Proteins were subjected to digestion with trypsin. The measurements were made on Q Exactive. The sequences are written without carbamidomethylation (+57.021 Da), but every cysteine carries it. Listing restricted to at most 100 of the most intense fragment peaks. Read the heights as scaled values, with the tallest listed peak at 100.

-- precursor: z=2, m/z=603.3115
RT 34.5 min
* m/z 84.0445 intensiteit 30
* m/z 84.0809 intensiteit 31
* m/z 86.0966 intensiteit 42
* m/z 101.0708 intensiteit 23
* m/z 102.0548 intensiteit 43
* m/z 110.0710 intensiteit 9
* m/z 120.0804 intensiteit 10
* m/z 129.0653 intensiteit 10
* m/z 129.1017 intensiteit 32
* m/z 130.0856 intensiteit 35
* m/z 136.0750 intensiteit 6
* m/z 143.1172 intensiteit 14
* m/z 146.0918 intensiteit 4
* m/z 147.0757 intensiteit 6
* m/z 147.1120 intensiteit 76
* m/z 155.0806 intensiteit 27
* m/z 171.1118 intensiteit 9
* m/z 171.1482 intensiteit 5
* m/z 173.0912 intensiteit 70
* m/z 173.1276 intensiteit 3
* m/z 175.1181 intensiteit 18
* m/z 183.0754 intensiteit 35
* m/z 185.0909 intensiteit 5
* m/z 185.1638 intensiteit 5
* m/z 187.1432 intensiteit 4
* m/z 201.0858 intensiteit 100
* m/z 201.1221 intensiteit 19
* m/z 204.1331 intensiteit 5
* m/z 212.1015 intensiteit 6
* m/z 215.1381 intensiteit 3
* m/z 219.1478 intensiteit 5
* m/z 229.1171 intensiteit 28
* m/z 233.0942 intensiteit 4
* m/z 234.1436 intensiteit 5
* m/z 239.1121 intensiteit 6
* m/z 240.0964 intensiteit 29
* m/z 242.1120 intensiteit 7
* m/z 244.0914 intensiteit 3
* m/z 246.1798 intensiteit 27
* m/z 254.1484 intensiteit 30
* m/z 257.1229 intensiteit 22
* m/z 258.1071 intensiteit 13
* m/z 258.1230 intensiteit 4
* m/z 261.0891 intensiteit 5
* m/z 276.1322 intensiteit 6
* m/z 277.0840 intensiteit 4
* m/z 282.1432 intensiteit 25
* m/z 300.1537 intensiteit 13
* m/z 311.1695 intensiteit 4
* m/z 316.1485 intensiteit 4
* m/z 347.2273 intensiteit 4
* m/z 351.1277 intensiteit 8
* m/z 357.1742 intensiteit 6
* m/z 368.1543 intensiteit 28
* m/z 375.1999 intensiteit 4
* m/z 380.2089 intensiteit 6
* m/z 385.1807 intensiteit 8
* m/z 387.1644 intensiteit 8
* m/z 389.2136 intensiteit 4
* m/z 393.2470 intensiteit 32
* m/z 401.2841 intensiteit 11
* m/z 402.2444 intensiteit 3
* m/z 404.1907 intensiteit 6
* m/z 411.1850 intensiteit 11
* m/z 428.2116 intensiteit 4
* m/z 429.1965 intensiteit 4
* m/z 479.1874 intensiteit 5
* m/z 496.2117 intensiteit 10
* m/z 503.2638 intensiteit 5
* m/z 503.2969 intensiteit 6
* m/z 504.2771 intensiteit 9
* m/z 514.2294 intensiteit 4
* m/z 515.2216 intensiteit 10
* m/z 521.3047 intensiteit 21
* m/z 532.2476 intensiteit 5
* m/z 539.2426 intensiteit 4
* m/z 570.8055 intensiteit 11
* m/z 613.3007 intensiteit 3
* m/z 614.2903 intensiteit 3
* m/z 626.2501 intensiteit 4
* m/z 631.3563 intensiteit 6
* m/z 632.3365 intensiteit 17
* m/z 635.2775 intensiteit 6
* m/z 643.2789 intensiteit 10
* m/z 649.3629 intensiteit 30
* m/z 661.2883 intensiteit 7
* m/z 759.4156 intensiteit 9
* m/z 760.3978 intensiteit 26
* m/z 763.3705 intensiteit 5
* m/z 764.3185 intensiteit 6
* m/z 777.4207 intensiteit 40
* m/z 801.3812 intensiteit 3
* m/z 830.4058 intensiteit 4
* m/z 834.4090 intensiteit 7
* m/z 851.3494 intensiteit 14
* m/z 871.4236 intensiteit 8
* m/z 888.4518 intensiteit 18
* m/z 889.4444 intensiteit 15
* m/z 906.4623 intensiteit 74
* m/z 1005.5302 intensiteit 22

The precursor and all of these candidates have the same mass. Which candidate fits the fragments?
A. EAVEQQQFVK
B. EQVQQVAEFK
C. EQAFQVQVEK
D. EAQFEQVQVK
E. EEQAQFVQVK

A, that is, EAVEQQQFVK. Matching b and y ions: 13 for A, 4 for B, 2 for C, 5 for D and 2 for E.

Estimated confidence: firm, 99%
Ions assigned: 147.1120 y1; 246.1798 y2; 393.2470 y3; 521.3047 y4; 649.3629 y5; 777.4207 y6; 389.2136 y6^2; 906.4623 y7; 1005.5302 y8; 503.2638 y8^2; 201.0858 b2; 300.1537 b3; 429.1965 b4; 129.1017 y1-H2O; 130.0856 y1-NH3; 503.2969 y4-H2O; 504.2771 y4-NH3; 632.3365 y5-NH3; 760.3978 y6-NH3; 888.4518 y7-H2O; 889.4444 y7-NH3; 183.0754 b2-H2O; 282.1432 b3-H2O; 411.1850 b4-H2O; 539.2426 b5-H2O; 102.0548 a1; 173.0912 a2; 143.1172 int AV-CO; 171.1118 int AV; 201.1221 int VE-CO; 229.1171 int VE; 240.0964 int EQ-H2O; 257.1229 int QQ; 258.1071 int EQ; 276.1322 int QF; 357.1742 int VEQ; 375.1999 int QFV; 385.1807 int QQQ; 404.1907 int QQF; 428.2116 int AVEQ; 532.2476 int QQQF; 84.0445 Imm-E-H2O; 84.0809 Imm-K-NH3; 101.0708 Imm-Q; 120.0804 Imm-F